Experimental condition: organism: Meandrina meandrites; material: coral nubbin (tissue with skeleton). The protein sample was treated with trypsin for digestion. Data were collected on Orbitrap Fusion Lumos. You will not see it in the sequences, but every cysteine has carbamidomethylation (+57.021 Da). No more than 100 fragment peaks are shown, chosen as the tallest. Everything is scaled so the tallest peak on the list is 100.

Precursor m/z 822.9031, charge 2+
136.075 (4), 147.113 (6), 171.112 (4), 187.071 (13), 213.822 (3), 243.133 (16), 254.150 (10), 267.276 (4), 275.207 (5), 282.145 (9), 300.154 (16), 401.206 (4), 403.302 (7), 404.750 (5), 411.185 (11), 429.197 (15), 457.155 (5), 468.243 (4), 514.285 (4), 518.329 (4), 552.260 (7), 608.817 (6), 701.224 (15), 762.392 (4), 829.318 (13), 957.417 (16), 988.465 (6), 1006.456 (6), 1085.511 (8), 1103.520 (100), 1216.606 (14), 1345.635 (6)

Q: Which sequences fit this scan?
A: EGLELPEDEDDKKK [0.99]

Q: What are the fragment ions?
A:
m/z 147.113: y1+
m/z 275.207: y2+
m/z 403.302: y3+
m/z 518.329: y4+
m/z 762.392: y6+
m/z 1006.456: y8+
m/z 1103.520: y9+
m/z 552.260: y9++
m/z 1216.606: y10+
m/z 1345.635: y11+
m/z 187.071: b2+
m/z 300.154: b3+
m/z 429.197: b4+
m/z 988.465: y8-H2O+
m/z 1085.511: y9-H2O+
m/z 282.145: b3-H2O+
m/z 411.185: b4-H2O+
m/z 171.112: int(GL)
m/z 243.133: int(LE)
m/z 701.224: int(PEDEDD)

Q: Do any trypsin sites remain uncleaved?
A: missed=2; after K12 and K13.